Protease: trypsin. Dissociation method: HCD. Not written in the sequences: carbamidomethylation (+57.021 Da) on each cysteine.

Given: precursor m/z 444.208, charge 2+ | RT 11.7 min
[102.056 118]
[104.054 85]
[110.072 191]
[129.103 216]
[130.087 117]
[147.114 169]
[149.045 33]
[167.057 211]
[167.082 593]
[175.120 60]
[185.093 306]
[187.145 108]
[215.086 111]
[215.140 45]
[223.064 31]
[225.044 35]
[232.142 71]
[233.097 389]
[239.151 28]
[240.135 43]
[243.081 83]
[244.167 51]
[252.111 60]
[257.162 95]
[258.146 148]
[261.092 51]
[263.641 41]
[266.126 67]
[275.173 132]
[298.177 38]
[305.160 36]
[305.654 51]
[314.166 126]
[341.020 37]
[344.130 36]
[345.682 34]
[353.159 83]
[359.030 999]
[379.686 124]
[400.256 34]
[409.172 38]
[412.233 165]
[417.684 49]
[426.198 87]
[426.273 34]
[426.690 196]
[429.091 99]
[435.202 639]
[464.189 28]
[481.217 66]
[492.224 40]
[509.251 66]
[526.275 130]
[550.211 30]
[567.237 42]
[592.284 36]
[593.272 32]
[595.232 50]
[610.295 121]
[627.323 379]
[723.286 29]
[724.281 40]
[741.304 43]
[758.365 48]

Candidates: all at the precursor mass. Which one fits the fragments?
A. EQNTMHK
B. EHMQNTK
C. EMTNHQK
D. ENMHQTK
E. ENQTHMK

It is C, EMTNHQK.

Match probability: 99%
What each peak is: a1+ 102.06; imm. M 104.05; imm. H 110.07; y1-H2O+ 129.10; y1-NH3+ 130.09; y1+ 147.11; a2+ 233.10; b2-H2O+ 243.08; int NH 252.11; y2-H2O+ 257.16; y2-NH3+ 258.15; b2+ 261.09; y4++ 263.64; int HQ 266.13; y2+ 275.17; y5-H2O++ 305.16; y5-NH3++ 305.65; y5++ 314.17; b3-H2O+ 344.13; int TNH 353.16; y6++ 379.69; y3+ 412.23; precursor-H2O++ 435.20; int TNHQ 481.22; y4-NH3+ 509.25; y4+ 526.28; b5-H2O+ 595.23; y5-NH3+ 610.30; y5+ 627.32; b6-H2O+ 723.29; b6-NH3+ 724.28; b6+ 741.30; y6+ 758.37